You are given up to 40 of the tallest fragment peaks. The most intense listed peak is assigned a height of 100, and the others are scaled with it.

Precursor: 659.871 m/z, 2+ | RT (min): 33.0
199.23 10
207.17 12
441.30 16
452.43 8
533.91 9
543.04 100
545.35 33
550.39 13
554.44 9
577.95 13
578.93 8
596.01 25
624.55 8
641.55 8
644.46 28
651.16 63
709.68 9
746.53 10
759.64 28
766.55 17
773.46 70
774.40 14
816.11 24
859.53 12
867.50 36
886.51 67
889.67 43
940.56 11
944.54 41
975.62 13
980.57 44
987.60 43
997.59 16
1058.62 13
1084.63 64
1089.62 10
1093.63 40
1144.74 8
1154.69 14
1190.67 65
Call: KPLLTTDFLDR
Confidence: 99%
Mods: none | Chemical formula: C60H99N15O18 | Bonds covered: 7 of 10 | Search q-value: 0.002 | Precursor neutral mass: 1317.727 Da
Labelled peaks:
- 1190.67: y10
- 651.16: parent-H2O²⁺
- 980.57: y8
- 1093.63: y9
- 867.50: y7
- 596.01: y10²⁺
- 766.55: y6
- 550.39: y4
- 1144.74: b10
- 452.43: b4

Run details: Sample conditions: run type: fraction series; organism: Candidatus Nanohaloarchaeum antarcticus with Halorubrum lacusprofundi (enrichment co-culture); material: cells (whole cell protein extract); extract: SDS-PAGE gel slice, in-gel trypsin digest; fraction: gel slice 52-95 kDa. The protease here was trypsin. Acquired on Orbitrap Fusion Lumos. Fragment masses are of low resolution, good to about 0.5 m/z.